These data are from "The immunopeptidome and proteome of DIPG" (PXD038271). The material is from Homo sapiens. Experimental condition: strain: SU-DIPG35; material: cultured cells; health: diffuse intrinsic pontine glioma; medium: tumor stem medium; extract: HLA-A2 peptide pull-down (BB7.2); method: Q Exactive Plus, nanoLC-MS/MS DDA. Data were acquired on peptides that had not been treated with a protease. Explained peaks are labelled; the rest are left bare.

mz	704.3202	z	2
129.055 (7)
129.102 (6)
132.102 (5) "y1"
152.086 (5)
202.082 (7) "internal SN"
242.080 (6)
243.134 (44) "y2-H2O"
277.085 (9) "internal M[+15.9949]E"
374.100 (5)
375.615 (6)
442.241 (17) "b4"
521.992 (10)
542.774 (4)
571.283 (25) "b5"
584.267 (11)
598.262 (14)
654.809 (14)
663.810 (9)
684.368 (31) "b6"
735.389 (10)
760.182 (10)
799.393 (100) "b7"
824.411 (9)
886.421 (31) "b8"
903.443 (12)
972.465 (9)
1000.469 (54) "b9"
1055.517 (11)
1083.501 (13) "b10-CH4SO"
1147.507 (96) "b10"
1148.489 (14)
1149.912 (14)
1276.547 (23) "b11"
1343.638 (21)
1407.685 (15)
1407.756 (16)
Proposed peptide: RIGDELDSNM[+15.9949]EL (prob. 0.99)
PTMs: oxidation on M10
Theoretical neutral mass: 1406.6348 Da
Backbone bonds with an ion: 8 of 11
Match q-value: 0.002
Protein match: Apoptosis regulator BAX (BAX, Q07812)
Measured neutral mass: 1406.626 Da